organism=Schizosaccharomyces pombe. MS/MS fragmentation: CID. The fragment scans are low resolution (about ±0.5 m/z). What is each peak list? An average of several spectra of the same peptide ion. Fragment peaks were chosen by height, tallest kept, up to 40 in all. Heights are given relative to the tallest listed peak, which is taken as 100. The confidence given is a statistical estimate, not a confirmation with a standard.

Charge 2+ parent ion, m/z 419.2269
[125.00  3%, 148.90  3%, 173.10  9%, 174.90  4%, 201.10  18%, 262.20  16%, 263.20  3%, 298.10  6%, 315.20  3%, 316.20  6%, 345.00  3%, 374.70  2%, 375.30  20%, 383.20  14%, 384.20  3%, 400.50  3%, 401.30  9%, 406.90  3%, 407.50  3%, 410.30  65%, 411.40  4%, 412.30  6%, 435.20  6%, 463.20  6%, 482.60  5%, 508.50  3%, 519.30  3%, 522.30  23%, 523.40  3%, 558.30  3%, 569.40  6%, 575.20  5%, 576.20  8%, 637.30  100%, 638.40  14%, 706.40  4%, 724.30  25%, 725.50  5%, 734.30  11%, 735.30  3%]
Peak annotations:
  173.10 a2
  174.90 y1
  201.10 b2
  262.20 y2
  298.10 b3-H2O
  316.20 b3
  375.30 y3
  410.30 precursor-H2O++
  435.20 a4
  463.20 b4
  522.30 y4
  523.40 y4 isotope
  558.30 b5-H2O
  576.20 b5
  637.30 y5
  638.40 y5 isotope
  706.40 y6-H2O
  724.30 y6
Best hit: LSDFLSR - almost certain
Modified residues: none | Elemental formula: C37H60N10O12 | Share of listed intensity explained: 77% | Residues whose order the peaks leave open: none